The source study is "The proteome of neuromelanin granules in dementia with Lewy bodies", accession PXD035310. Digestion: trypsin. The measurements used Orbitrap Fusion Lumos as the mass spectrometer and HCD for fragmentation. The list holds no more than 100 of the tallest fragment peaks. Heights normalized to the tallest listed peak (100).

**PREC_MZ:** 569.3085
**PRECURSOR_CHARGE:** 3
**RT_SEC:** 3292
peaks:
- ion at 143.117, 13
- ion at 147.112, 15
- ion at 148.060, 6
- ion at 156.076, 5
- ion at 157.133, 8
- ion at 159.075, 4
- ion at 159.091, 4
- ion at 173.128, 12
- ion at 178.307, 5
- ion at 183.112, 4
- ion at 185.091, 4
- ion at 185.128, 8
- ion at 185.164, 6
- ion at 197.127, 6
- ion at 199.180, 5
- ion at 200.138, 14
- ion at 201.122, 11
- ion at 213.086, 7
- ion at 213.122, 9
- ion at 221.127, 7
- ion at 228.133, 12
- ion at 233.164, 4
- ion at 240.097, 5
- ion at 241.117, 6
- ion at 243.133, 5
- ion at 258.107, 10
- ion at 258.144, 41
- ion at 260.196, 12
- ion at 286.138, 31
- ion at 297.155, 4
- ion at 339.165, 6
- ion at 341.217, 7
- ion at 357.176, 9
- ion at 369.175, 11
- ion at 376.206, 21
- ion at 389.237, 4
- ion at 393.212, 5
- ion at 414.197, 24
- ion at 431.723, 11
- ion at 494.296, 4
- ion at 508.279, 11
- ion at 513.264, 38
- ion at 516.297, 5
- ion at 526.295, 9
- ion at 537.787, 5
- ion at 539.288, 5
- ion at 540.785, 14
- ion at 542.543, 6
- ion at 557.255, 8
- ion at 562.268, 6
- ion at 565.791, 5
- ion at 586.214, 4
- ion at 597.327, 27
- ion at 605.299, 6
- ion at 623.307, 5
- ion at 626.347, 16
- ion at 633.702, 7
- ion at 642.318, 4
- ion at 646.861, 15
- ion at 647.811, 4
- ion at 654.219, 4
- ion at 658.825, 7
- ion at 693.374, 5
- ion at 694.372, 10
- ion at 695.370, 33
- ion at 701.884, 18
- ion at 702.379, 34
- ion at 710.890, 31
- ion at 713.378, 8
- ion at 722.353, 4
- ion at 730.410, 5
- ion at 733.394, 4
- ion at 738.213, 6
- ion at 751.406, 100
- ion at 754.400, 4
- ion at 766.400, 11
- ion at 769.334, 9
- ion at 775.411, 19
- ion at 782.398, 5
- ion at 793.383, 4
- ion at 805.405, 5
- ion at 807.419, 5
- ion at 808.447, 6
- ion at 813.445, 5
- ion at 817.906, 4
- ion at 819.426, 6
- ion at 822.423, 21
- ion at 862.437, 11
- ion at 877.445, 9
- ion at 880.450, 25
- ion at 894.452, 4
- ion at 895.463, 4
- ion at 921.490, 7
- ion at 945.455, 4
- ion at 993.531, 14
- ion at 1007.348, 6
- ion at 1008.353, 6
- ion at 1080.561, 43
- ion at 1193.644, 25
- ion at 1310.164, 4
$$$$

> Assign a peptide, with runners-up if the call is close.
(cam)-VEQVLSLEPQHELK
Reliability: 85%
Runners-up: none

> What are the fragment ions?
147.112 -> y1, 260.196 -> y2, 389.237 -> y3, 526.295 -> y4, 751.406 -> y6, 376.206 -> y6(2+), 880.450 -> y7, 993.531 -> y8, 1080.561 -> y9, 540.785 -> y9(2+), 1193.644 -> y10, 597.327 -> y10(2+), 646.861 -> y11(2+), 710.890 -> y12(2+), 775.411 -> y13(2+), 286.138 -> b2, 414.197 -> b3, 513.264 -> b4, 626.347 -> b5, 713.378 -> b6, 733.394 -> y6-H2O, 862.437 -> y7-H2O, 431.723 -> y7-H2O(2+), 701.884 -> y12-H2O(2+), 702.379 -> y12-NH3(2+), 766.400 -> y13-H2O(2+), 695.370 -> b6-H2O, 808.447 -> b7-H2O, 258.144 -> a2, 173.128 -> int. LS-CO, 183.112 -> int. LS-H2O, 200.138 -> int. QV-CO, 201.122 -> int. LS, 228.133 -> int. QV, 240.097 -> int. EQ-H2O, 243.133 -> int. LE, 258.107 -> int. EQ, 339.165 -> int. EQV-H2O, 341.217 -> int. QVL, 357.176 -> int. EQV, 605.299 -> int. PQHEL

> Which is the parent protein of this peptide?
Vesicle-associated membrane protein-associated protein B/C (VAPB, O95292), residues 4 to 17.

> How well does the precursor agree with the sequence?
Compared with the calculated m/z (569.3088), the error amounts to -0.6 ppm.